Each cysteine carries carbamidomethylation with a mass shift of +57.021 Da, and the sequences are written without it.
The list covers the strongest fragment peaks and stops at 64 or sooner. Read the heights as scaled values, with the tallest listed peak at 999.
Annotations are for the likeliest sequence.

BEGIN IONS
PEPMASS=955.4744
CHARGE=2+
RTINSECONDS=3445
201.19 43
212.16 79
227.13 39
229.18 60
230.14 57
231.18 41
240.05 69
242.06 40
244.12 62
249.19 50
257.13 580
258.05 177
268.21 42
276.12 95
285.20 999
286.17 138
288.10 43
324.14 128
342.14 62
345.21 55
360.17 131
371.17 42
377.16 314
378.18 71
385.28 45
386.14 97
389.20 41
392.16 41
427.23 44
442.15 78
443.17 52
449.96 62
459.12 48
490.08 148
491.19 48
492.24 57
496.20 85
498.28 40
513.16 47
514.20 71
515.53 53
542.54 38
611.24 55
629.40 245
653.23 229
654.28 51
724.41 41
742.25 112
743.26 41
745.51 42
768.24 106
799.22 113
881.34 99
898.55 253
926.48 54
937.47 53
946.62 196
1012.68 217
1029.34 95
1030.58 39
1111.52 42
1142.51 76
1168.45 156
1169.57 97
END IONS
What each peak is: [(276.12, "y2 +EK"), (377.16, "y3 +T"), (490.08, "y4 +L"), (653.23, "y5 +Y"), (768.24, "y6 +D"), (881.34, "y7 +L"), (1111.52, "y9 +VM"), (1168.45, "y10 +G"), (285.20, "b2 +HF"), (386.14, "b3 +T"), (514.20, "b4 +Q"), (742.25, "b6 +DL"), (799.22, "b7 +G"), (898.55, "b8 +V"), (1029.34, "b9 +M"), (1142.51, "b10 +L"), (360.17, "y3-NH3"), (496.20, "b4-H2O"), (611.24, "b5-H2O"), (724.41, "b6-H2O"), (257.13, "a2"), (629.40, "b5 or b11++"), (946.62, "parent-H2O++"), (378.18, "y3 M+1"), (491.19, "y4 M+1"), (654.28, "y5 M+1"), (743.26, "b6 M+1"), (1169.57, "y10 M+1")]
Sequence: HFTQDLGVMLDYLTEK [99%]
PTMs: none; Molecular formula: C86H132N20O27S; Calculated mass: 1908.9292 Da; Precursor mass error: +2.7 ppm; Share of listed intensity explained: 67%; Cleavages seen: 12 of 15; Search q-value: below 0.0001; Taxon: Bacillus subtilis; Observed mass: 1908.934 Da

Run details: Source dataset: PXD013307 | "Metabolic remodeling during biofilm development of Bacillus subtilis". The sample was sourced from Bacillus subtilis subsp. subtilis NCIB 3610 = ATCC 6051 = DSM 10. The sample: strain: NCIB 3610; material: pellicle biofilm cells; time: 32 h. For digestion, trypsin was used. The method of fragmentation was HCD. The fragment scans are low resolution (about ±0.5 m/z).